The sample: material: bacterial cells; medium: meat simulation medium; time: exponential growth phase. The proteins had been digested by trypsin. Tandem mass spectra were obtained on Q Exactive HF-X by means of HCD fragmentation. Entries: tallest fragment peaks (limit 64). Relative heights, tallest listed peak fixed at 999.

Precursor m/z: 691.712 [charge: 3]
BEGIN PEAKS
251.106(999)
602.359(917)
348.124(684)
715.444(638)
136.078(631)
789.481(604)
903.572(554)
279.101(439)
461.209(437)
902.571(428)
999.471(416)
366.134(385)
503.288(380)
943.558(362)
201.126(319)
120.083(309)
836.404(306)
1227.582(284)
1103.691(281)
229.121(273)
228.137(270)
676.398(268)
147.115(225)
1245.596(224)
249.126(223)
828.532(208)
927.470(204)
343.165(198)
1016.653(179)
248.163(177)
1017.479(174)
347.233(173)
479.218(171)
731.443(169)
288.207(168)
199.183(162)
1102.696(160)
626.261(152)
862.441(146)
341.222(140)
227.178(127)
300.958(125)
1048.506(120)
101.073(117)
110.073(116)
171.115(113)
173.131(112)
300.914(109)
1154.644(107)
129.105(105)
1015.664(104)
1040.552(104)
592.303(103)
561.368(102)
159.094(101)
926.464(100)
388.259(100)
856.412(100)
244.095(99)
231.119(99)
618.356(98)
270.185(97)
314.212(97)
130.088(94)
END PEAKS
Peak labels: y5 at 602.36, y6 at 715.44, imm Y at 136.08, b8-18 at 999.47, y4 at 503.29, y8 at 943.56, imm F at 120.08, b7-18 at 836.40, b10-18 at 1227.58, y1 at 147.12, b10 at 1245.60, a2 at 249.13, y7 at 828.53, internal VDQ at 343.17, b8 at 1017.48, b5-18 at 626.26, imm Q at 101.07, imm H at 110.07, y1-18 at 129.11, y3 at 388.26, y1-17 at 130.09
Leading candidate: EFTEHPLYIDLLVDQIK
Probability correct: 99%
Other contenders: none close
Mods: none
Intensity explained: 39%
Neutral mass: 2072.114 Da
Likely also present: DYSLILDTIVTK [z=2] - y2 at 248.16, b2 at 279.10, y3 at 347.23, b3 at 366.13, b4 at 479.22, y5 at 561.37, b5 at 592.30, y6 at 676.40, y7 at 789.48, y8 at 902.57